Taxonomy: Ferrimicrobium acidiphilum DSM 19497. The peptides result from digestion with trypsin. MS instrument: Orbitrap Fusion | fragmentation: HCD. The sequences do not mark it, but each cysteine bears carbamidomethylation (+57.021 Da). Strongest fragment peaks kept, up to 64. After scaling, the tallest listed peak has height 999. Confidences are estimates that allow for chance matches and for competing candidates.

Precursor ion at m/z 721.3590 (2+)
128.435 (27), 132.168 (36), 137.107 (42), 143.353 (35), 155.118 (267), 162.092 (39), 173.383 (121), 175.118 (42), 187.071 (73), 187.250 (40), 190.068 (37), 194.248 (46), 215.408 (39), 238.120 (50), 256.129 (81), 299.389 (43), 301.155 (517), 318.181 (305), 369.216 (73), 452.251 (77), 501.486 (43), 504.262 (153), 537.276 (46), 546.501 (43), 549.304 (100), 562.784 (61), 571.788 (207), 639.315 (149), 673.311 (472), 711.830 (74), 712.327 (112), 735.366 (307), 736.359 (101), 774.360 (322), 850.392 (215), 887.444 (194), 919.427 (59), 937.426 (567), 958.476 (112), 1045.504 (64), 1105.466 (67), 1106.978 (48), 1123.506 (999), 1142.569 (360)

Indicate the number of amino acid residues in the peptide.
Residues: 14.

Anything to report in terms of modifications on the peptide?
No modifications to list.

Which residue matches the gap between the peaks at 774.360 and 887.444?
The residue mass of leucine or isoleucine (L/I) is 113.084, which matches the gap of 113.084.

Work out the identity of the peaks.
673.311	y(6)
1142.569	y(11)
774.360	y(7)
571.788	y(11)²⁺
887.444	y(8)
958.476	y(9)
256.129	int PSA
369.216	int IPSA
187.071	b(2)
1045.504	y(10)
562.784	y(11)-H2O²⁺
238.120	int PSA-H2O
537.276	b(6)-H2O
175.118	y(1)

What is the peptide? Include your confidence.
GEIPSAITPPSGCR (very strong)

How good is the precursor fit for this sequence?
Expected m/z 721.3588; deviation +0.2 ppm.

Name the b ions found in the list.
b2.

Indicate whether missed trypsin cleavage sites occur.
No, none.

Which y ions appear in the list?
y1, y6, y7, y8, y9, y10 and y11.